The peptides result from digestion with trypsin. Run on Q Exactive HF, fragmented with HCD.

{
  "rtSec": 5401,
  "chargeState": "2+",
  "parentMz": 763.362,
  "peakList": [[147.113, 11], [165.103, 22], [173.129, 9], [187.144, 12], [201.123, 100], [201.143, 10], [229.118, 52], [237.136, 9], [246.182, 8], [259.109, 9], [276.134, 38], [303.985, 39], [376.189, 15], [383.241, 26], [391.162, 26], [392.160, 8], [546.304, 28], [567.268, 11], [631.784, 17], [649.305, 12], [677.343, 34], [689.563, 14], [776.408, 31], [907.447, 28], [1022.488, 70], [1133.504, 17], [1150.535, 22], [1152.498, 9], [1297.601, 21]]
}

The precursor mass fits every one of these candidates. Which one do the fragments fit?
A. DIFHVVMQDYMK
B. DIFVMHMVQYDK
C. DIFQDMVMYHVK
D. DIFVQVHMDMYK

The answer is C. b and y ions that find a matching peak: 6 for A, 6 for B, 13 for C and 6 for D.

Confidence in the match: 0.99
Assignments: 201.123 is a2 | 1022.488 is y8 | 229.118 is b2 | 276.134 is int. FQ | 677.343 is y5 | 776.408 is y6 | 907.447 is y7 | 546.304 is y4 | 383.241 is y3 | 391.162 is int. FQD | 1150.535 is y9 | 1297.601 is y10 | 1133.504 is y9-NH3 | 376.189 is b3 | 649.305 is y10^2+ | 567.268 is y9-NH3^2+ | 147.113 is y1 | 237.136 is int. HV | 246.182 is y2